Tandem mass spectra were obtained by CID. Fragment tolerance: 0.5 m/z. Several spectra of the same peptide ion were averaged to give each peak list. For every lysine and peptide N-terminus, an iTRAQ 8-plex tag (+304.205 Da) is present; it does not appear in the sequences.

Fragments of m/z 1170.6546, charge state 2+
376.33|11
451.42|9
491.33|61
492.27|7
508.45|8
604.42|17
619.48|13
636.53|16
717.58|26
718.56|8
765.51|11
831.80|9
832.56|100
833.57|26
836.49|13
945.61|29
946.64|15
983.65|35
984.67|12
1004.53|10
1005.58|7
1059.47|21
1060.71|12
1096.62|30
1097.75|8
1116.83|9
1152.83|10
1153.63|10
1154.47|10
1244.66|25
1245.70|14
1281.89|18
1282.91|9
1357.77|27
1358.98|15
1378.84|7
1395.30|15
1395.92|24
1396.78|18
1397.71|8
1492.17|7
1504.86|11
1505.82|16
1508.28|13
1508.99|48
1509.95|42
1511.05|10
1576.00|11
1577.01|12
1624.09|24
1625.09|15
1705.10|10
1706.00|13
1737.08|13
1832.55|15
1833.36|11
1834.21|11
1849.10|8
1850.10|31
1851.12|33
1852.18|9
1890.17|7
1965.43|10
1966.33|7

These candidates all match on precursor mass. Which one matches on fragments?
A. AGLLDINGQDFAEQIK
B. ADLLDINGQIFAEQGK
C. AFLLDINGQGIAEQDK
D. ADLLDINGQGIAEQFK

Which one? B, ADLLDINGQIFAEQGK. Number of matched b and y ions: 6 for A, 29 for B, 6 for C and 19 for D.

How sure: confident, 99%
Fragment annotation: b1 = 376.33; y1 = 451.42; b2 = 491.33; b2 isotope = 492.27; y2 = 508.45; b3 = 604.42; y3-NH3 = 619.48; y3 = 636.53; b4 = 717.58; b4 isotope = 718.56; y4 = 765.51; b5 = 832.56; b5 isotope = 833.57; y5 = 836.49; b6 = 945.61; b6 isotope = 946.64; y6 = 983.65; y6 isotope = 984.67; b7 = 1059.47; y7 = 1096.62; y7 isotope = 1097.75; b8 = 1116.83; b9 = 1244.66; b9 isotope = 1245.70; y9 = 1281.89; y9 isotope = 1282.91; b10 = 1357.77; y10-NH3 = 1378.84; y10 = 1395.92; y10 isotope = 1396.78; b11 = 1504.86; y11 = 1508.99; y11 isotope = 1509.95; b12 = 1576.00; b12 isotope = 1577.01; y12 = 1624.09; y12 isotope = 1625.09; b13 = 1705.10; b13 isotope = 1706.00; y13 = 1737.08; y14 = 1850.10; y14 isotope = 1851.12; b15 = 1890.17